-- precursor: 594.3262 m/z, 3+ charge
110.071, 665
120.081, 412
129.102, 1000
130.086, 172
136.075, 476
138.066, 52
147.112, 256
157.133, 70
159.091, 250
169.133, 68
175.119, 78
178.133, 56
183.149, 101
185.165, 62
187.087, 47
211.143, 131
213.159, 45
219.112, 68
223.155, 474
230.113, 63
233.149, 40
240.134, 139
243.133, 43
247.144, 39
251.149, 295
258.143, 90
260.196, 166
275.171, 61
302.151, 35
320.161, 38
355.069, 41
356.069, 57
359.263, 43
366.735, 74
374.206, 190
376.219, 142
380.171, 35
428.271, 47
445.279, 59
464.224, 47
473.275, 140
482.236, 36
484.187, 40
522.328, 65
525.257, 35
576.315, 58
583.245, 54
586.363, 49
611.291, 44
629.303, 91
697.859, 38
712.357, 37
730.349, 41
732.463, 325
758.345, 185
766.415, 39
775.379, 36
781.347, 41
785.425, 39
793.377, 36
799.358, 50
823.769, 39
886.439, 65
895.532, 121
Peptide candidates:
- HIGSSFEKYPLYVLK [99%]
Modifications: none; Monoisotopic mass: 1779.9560 Da; Mass error: +0.5 ppm; Bond coverage: 10 of 14; Protein: Carboxypeptidase B2 (CPB2, Q96IY4); Protein positions: 148-162; Taxon: Homo sapiens; Residues the ladder does not order: H1-I2, G3-S5, P10-L11
Peak identities:
147.112 → y1
260.196 → y2
359.263 → y3
522.328 → y4
732.463 → y6
366.735 → y6^2
895.532 → y7
251.149 → b2
482.236 → b5
629.303 → b6
758.345 → b7
886.439 → b8
525.257 → b9^2
129.102 → y1-H2O
130.086 → y1-NH3
464.224 → b5-H2O
611.291 → b6-H2O
223.155 → a2
730.349 → a7
183.149 → int(PL-CO)
185.165 → int(VL-CO)
211.143 → int(PL)
213.159 → int(VL)
240.134 → int(EK-H2O)
258.143 → int(EK)
374.206 → int(YPL)
376.219 → int(LYV)
473.275 → int(PLYV)
110.071 → imm(H)
120.081 → imm(F)
136.075 → imm(Y)

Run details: In terms of species, the sample is from Homo sapiens. Experimental condition: material: urine; clinical group: healthy; extract: protein fraction (ultrafiltration retentate, digested); fraction: fraction 7-9; method: LC-MS/MS, Q Exactive. These are HCD spectra.